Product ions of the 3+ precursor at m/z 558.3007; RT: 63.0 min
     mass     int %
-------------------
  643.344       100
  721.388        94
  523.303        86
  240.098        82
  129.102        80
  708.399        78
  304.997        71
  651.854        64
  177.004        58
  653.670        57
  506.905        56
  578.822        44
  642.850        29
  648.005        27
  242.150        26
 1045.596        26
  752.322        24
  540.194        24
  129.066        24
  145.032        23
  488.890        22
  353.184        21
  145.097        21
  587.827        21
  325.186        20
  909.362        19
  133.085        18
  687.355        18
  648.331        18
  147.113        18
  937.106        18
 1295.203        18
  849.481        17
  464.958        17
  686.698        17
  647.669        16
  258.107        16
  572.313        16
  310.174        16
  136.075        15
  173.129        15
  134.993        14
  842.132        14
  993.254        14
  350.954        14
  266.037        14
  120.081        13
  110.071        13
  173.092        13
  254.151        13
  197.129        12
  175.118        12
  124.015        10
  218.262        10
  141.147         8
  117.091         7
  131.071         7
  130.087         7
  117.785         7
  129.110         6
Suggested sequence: EQIQEPVKPTVNYK
Estimated confidence: 0.99
Other contenders: none
Chemical formula: C75H121N19O24
Precursor error: -1.7 ppm
Share of listed intensity explained: 51%
Bonds covered: 8 of 13
Organism: Homo sapiens
Observed mass: 1671.880 Da
Order not shown by the fragments: E1-Q2, P6-V7, P9-N12
Marked peaks: y1-H2O 129.102, y1-NH3 130.087, Y immonium 136.075, y1 147.113, internal PV 197.129, b2-H2O 240.098, internal QI 242.150, b2 258.107, y2 310.174, b3-H2O 353.184, y9 2+ 523.303, y10-H2O 2+ 578.822, y10 2+ 587.827, y11-H2O 2+ 642.850, y11-NH3 2+ 643.344, y11 2+ 651.854, y12 2+ 708.399, y6 721.388, y7 849.481, y9 1045.596

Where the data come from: Biological source: Homo sapiens. The digest was prepared with trypsin. Fragmentation mode: HCD.